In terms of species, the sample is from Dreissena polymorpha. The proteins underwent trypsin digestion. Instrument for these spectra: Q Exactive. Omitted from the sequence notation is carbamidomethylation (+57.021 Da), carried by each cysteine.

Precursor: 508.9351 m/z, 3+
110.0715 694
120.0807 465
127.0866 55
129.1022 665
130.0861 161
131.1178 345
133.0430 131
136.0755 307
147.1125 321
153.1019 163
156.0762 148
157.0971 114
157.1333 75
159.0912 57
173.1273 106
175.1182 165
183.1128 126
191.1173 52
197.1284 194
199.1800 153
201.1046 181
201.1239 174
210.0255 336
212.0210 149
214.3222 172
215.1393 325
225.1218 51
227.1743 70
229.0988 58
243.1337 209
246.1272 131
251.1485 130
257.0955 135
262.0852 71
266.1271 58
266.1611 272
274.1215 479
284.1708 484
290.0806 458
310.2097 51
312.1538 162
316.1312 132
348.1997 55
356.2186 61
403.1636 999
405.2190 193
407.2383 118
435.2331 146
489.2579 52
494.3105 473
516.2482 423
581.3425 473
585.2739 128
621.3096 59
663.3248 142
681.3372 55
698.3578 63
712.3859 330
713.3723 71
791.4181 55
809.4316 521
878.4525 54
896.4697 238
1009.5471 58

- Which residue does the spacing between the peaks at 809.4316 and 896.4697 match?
  Difference 87.0381, in line with serine (S) (residue mass 87.0320).

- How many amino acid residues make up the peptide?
  13 residues.

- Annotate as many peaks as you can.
  147.1125  y1 +K
284.1708  y2 +H
494.3105  y4 +PL
581.3425  y5 +S
712.3859  y6 +M
809.4316  y7 +P
405.2190  y7++
896.4697  y8 +S
1009.5471  y9 +I
274.1215  b2 +LC
403.1636  b3 +E
516.2482  b4 +L
129.1022  y1-H2O
130.0861  y1-NH3
266.1611  y2-H2O
791.4181  y7-H2O
878.4525  y8-H2O
698.3578  b6-H2O
246.1272  a2
173.1273  internal-IS-CO
183.1128  internal-IS-H2O
199.1800  internal-LI-CO
201.1046  internal-PM-CO
201.1239  internal-IS
215.1393  internal-EL-CO
225.1218  internal-EL-H2O
227.1743  internal-LI
229.0988  internal-PM
243.1337  internal-EL
251.1485  internal-LH
262.0852  internal-CE-CO
290.0806  internal-CE
316.1312  internal-SPM
348.1997  internal-PLH
356.2186  internal-ELI
435.2331  internal-SPLH
663.3248  internal-PMSPLH
110.0715  H immonium
133.0430  C(cam) immonium

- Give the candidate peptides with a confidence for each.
  1. LCELISPMSPLHK | 99%

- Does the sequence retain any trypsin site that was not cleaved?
  Missed sites: 0.

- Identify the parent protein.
  Phosphatidylinositol 3-kinase (DPMN_058202, A0A9D4HFU8), residues 227 to 239.

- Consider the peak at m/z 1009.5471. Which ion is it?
  The signal at m/z 1009.5471 corresponds to y9, namely the last 9 residues (ISPMSPLHK), charge 1+.

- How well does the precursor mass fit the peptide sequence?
  Calculated m/z 508.9353 implies an error of -0.4 ppm.